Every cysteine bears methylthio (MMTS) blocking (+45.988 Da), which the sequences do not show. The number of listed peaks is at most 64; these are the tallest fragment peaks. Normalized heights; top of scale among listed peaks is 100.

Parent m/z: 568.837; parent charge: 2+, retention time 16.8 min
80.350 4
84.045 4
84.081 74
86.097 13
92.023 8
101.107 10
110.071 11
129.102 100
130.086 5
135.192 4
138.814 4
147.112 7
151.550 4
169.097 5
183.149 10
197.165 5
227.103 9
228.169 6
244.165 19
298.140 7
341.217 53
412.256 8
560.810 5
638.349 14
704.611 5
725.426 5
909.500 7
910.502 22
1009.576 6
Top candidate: KVSALPEAPPK 99%
Bonds covered: 6 of 10 | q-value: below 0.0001 | Organism: Diaphorina citri | Residues whose order the peaks leave open: K1-V2, S3-L5, P6-E7
Assigned peaks:
m/z 84.045: immonium E-H2O
m/z 84.081: immonium K-NH3
m/z 86.097: immonium L/I
m/z 101.107: a1
m/z 129.102: y1-H2O
m/z 130.086: y1-NH3
m/z 147.112: y1
m/z 228.169: b2
m/z 244.165: y2
m/z 298.140: int PEA
m/z 341.217: y3
m/z 412.256: y4
m/z 638.349: y6
m/z 909.500: y9

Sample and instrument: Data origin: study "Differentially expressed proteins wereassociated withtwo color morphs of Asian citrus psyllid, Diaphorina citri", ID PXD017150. The biological material was derived from Diaphorina citri. Peptides were produced with trypsin as the protease. Analysis was carried out on Q Exactive.